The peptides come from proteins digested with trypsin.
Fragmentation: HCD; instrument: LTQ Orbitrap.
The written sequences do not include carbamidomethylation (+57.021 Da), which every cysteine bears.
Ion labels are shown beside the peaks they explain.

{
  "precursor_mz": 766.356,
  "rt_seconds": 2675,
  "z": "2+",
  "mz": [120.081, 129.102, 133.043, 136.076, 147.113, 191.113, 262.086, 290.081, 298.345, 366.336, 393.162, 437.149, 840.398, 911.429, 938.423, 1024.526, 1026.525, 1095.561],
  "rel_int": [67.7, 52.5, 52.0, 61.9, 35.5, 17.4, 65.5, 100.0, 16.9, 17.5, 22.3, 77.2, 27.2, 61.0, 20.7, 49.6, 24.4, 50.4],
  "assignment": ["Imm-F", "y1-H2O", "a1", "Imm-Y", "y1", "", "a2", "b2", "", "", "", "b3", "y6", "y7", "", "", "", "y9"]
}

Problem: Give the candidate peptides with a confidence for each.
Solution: CEFALAQECLYK (confidence 99%)